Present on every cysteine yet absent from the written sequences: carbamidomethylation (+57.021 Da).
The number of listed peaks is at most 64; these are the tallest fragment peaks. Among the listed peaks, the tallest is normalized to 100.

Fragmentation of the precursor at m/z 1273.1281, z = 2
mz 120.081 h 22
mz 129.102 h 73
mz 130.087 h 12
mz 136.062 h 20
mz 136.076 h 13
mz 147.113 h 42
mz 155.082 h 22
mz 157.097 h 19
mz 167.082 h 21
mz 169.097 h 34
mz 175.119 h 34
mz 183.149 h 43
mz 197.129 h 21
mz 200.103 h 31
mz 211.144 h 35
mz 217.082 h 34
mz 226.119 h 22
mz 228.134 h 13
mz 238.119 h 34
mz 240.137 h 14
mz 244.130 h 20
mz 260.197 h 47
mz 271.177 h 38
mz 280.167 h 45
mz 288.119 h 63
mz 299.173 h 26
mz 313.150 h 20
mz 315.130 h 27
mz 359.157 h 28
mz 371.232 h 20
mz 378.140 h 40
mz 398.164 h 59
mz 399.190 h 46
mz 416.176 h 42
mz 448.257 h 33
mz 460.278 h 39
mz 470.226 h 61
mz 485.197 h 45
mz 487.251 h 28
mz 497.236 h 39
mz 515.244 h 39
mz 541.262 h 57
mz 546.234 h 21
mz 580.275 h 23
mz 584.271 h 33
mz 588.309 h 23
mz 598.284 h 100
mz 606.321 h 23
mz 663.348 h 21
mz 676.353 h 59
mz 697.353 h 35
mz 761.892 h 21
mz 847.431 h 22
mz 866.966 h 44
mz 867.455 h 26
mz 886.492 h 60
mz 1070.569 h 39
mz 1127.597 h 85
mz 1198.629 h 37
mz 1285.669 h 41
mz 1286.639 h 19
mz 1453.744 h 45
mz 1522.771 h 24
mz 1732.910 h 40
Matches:
1. TDAAGVSLPIS(+79.97)PASAGPSPISEAELK (very high)
Error: +2.2 ppm
Intensity explained: 68%
Backbone bonds with an ion: 15 of 25
Neutral mass: 2544.242 Da
Order taken from the database: T1-D2, S7-S11, P12-A13, P17-S18, P19-I20, S21-E22, A23-E24
Fragment annotation:
y11 1127.597
y1-H2O 129.102
b3 288.119
y8 886.492
y6 676.353
b5-H2O 398.164
y2 260.197
y15 1453.744
y18-H3PO4++ 866.966
LP-CO internal 183.149
b5 416.176
y1 147.113
y13 1285.669
y18-H3PO4 1732.910
PIS(+79.97) internal 378.140
y10 1070.569
b6 515.244
y4 460.278
b6-H2O 497.236
y12 1198.629
LP internal 211.144
b8-H2O 697.353
PA internal 169.097
b2 217.082
b7-H2O 584.271
AAG internal 200.103
b4 359.157
a6 487.251
DAAG internal 315.130
y18-H3PO4++ M+1 867.455
AAGV internal 299.173
y16-H3PO4 1522.771
GP internal 155.082
AGP internal 226.119
y16-H3PO4++ 761.892
PIS(+79.97)PA internal 546.234
GVS internal 244.130
y3-H2O 371.232
SAGP internal 313.150
GV internal 157.097
AGV internal 228.134
y1-NH3 130.087

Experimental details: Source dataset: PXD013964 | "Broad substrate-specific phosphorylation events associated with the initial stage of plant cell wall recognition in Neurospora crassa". Source species: Neurospora crassa. Sample conditions: strain: FGSC 2489; genotype: wild type; medium: Vogel's salts, pre-grown on 2% sucrose; treatment: cellobiose; dose: 0.5%; time: 2 minute; extract: IMAC phosphopeptide enrichment. Data were collected on Q Exactive.